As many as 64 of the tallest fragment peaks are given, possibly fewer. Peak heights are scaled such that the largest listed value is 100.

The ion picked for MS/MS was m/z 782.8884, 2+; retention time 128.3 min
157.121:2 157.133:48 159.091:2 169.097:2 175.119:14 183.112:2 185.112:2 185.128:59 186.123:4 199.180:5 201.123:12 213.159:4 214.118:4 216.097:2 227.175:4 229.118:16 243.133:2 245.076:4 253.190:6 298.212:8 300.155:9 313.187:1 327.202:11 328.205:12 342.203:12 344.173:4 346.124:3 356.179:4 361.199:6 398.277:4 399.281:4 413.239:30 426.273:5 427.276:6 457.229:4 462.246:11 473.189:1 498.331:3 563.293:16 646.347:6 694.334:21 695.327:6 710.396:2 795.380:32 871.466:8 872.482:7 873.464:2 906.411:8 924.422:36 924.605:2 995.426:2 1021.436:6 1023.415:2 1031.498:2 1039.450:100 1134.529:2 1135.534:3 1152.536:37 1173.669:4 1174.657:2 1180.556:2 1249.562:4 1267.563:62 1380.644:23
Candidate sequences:
1. ALLDIDETMTTWR (0.99)
Chemical formula: C68H109N17O23S; Calculated mass: 1563.7603 Da; Error: +1.2 ppm; Share of listed intensity explained: 81%; Source protein: Tryptophan 2,3-dioxygenase (kynA, Q6MM37); Position in protein: 280-292; Species: Bdellovibrio bacteriovorus
Fragment ions: y1 at 175.119, y2 at 361.199, y3 at 462.246, y4 at 563.293, y5 at 694.334, y6 at 795.380, y7 at 924.422, y8 at 1039.450, y9 at 1152.536, y10 at 1267.563, y11 at 1380.644, b2 at 185.128, b3 at 298.212, b4 at 413.239, y2-NH3 at 344.173, y7-H2O at 906.411, y8-H2O at 1021.436, y9-H2O at 1134.529, y10-H2O at 1249.562, a2 at 157.133, int(LL-CO) at 199.180, int(LD-CO) at 201.123, int(LL) at 227.175, int(LD) at 229.118, int(DE) at 245.076, int(LLD) at 342.203, int(DET) at 346.124, int(LDID) at 457.229, int(DIDE) at 473.189, imm W at 159.091

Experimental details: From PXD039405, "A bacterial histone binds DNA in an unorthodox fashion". Peptides were produced with trypsin as the protease. The technique used to fragment the peptides was HCD.